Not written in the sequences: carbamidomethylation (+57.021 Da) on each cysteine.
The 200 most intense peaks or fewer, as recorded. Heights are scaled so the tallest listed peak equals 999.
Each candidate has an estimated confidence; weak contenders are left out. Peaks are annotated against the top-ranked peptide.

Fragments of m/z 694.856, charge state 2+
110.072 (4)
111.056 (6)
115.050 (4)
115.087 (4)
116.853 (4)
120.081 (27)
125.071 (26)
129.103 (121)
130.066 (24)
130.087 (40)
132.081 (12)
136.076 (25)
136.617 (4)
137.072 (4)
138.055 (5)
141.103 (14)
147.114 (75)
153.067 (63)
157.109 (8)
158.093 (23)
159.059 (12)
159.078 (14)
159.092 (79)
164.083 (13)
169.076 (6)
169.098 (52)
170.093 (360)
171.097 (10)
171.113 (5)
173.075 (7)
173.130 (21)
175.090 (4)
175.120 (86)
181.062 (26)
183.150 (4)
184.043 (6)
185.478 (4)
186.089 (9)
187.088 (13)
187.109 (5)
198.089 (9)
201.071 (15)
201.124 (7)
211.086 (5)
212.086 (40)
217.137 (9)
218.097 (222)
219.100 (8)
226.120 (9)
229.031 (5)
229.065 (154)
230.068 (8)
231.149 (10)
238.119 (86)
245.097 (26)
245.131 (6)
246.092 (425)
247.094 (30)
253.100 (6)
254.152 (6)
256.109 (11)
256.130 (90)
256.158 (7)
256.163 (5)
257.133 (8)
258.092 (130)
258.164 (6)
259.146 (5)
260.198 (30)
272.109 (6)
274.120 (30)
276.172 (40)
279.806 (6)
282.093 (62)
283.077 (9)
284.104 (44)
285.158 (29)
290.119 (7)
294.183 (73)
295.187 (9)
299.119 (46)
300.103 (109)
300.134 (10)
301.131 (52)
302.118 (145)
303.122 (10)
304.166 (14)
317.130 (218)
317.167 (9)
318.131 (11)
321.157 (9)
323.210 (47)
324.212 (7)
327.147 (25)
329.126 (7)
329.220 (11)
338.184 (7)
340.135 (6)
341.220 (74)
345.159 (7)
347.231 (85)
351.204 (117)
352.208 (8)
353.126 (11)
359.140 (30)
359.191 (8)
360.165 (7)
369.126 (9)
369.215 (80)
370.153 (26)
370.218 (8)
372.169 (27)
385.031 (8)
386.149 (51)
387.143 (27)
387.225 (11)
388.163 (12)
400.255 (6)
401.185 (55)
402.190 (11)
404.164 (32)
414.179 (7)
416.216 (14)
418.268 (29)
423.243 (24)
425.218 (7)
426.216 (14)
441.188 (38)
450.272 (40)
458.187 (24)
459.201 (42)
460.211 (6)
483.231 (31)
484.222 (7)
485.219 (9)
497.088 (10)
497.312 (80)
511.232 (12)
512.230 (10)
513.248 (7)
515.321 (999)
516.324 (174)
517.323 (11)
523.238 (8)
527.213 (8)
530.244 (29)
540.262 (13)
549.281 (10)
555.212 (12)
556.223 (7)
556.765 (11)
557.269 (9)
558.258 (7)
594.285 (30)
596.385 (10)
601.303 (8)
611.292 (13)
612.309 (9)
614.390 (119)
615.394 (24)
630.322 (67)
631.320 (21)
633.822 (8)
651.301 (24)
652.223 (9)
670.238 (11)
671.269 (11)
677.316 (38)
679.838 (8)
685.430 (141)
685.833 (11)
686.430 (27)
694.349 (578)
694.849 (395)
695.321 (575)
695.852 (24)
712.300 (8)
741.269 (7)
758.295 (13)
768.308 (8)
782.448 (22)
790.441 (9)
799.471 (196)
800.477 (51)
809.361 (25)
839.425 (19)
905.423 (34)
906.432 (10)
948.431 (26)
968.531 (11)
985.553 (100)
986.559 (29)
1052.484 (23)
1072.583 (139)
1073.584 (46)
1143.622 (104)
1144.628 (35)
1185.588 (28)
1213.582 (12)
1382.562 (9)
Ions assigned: y1 +K = 147.114; y2 +I = 260.198; y3 +S = 347.231; y4 +A = 418.268; y5 +P = 515.321; y6 +V = 614.390; y7 +A = 685.430; y8 +N = 799.471; y9 +W = 985.553; y10 +S = 1072.583; y11 +A = 1143.622; b2 +NM = 246.092; b3 +A = 317.130; b4 +S = 404.164; y1-H2O = 129.103; y1-NH3 = 130.087; y3-H2O = 329.220; y4-H2O = 400.255; y5-H2O = 497.312; y6-H2O = 596.385; y8-NH3 = 782.448; y9-NH3 = 968.531; b2-NH3 = 229.065; b3-H2O = 299.119; b3-NH3 = 300.103; b4-H2O = 386.149; b7-NH3 = 758.295; a2 = 218.097; internal PA-CO = 141.103; internal NA-CO = 158.093; internal AS = 159.078; internal PA = 169.098; internal AV = 171.113; internal SI-CO = 173.130; internal NA = 186.089; internal SI = 201.124; internal PAS-H2O = 238.119; internal SW-H2O = 256.109; internal PAS = 256.130; internal MAS-H2O = 272.109; internal SW = 274.120; internal NAV = 285.158; internal MAS = 290.119; internal WN = 301.131; internal ASW-H2O = 327.147; internal ASW = 345.159; internal PASI = 369.215; internal SWN-H2O = 370.153; internal WNA = 372.169; internal SWN = 388.163; internal ASWN = 459.201; imm W = 159.092; a2 M+1 = 219.100; b2-NH3 M+1 = 230.068; b2 M+1 = 247.094; internal PAS M+1 = 257.133; b3 M+1 = 318.131; internal PASI M+1 = 370.218; y5 M+1 = 516.324; y5 M+2 = 517.323; y6 M+1 = 615.394; y7 M+1 = 686.430; y8 M+1 = 800.477; y9 M+1 = 986.559; y10 M+1 = 1073.584; y11 M+1 = 1144.628
Candidate peptides:
  NMASWNAVPASIK [secure, 99%]
Mods: none
Intensity explained: 52%
Bond coverage: 11 of 12
From protein: Transmembrane protease serine 11B (TMPRSS11B, Q86T26)
Protein positions: 142-154
Organism: Homo sapiens
Residues the ladder does not order: N1-M2

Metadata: The sample comes from Homo sapiens. Fragmentation | HCD.